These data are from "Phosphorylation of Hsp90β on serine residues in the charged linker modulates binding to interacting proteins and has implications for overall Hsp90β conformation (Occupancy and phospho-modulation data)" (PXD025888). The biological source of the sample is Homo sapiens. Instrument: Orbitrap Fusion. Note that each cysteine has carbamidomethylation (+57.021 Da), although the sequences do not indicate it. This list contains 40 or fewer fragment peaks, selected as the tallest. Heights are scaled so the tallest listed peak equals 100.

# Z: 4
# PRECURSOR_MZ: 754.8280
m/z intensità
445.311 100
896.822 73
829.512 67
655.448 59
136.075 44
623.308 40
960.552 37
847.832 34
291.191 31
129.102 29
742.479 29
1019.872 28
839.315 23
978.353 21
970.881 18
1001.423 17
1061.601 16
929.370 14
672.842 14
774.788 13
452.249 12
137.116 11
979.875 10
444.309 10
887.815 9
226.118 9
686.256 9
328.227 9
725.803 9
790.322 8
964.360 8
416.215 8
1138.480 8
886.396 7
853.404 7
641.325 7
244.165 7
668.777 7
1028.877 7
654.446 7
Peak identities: 136.075 -> imm(Y), 137.116 -> y1-H2O, 291.191 -> PGK[+8.0142] internal, 328.227 -> y6 2+, 445.311 -> y4, 452.249 -> b4, 655.448 -> y6, 668.777 -> b12-H3PO4 2+, 686.256 -> b17 3+, 725.803 -> b13-H3PO4 2+, 742.479 -> y7, 774.788 -> b13 2+, 790.322 -> b14-H3PO4 2+, 829.512 -> y8, 839.315 -> b14 2+, 847.832 -> b15-H3PO4 2+, 886.396 -> b8, 887.815 -> b15-H2O 2+, 896.822 -> b15 2+, 929.370 -> b16-H3PO4 2+, 960.552 -> y9, 978.353 -> b16 2+, 1001.423 -> b9, 1019.872 -> b17-H2O 2+, 1028.877 -> b17 2+, 1061.601 -> y10, 1138.480 -> b10
Match: GR[+10.0083]LDSSEMDHS[+79.9663]ENEDYTMSSPLPGK[+8.0142]K[+8.0142], 95%
Bond coverage: 13 of 25
Species: Homo sapiens
Neutral mass: 3015.283 Da
Stretches of unproven order: G1-D4, S5-M8, S11-N13, P21-L22, P23-K26